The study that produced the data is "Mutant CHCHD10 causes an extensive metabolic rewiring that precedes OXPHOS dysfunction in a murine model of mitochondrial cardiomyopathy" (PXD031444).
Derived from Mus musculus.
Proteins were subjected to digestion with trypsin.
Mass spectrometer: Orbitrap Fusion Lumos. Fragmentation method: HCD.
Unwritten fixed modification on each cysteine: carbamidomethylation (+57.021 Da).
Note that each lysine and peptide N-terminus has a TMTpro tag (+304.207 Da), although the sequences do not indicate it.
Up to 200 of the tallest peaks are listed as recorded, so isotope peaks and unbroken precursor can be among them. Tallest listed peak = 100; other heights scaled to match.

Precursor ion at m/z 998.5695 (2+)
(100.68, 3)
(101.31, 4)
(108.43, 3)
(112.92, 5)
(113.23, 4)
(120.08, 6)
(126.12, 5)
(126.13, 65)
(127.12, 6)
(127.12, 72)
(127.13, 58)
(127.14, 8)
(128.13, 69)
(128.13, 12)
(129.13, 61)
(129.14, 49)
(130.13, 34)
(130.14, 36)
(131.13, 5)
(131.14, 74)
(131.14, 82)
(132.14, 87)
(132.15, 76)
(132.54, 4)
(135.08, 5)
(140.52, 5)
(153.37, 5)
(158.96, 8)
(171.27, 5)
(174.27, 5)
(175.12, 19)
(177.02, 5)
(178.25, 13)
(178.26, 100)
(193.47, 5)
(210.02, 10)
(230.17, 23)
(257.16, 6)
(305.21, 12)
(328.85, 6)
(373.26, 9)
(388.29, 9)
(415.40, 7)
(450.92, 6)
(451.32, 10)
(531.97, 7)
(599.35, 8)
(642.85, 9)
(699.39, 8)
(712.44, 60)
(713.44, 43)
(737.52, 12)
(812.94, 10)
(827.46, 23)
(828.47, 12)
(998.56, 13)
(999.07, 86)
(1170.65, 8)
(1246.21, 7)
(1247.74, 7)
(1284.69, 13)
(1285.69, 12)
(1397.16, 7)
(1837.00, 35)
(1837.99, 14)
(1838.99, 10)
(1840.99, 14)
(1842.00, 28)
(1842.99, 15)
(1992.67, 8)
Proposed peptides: {"KMWDDLPEVVR": "firm"}
Explained intensity: 67%; Bonds covered: 6 of 10; Taxon: Mus musculus; Measured neutral mass: 1995.124 Da
Assigned peaks:
126.12  reporter ion
126.13  reporter ion
127.12  reporter ion
127.12  reporter ion
127.13  reporter ion
127.14  reporter ion
128.13  reporter ion
128.13  reporter ion
129.13  reporter ion
129.14  reporter ion
130.13  reporter ion
130.14  reporter ion
131.13  reporter ion
131.14  reporter ion
131.14  reporter ion
132.14  reporter ion
132.15  reporter ion
175.12  y1
257.16  y2-NH3
305.21  whole tag
373.26  y3
599.35  y5
642.85  b5²⁺
699.39  b6²⁺
712.44  y6
713.44  y6 M+1
737.52  b1
827.46  y7
828.47  y7 M+1
998.56  precursor²⁺
1284.69  b5
1285.69  b5 M+1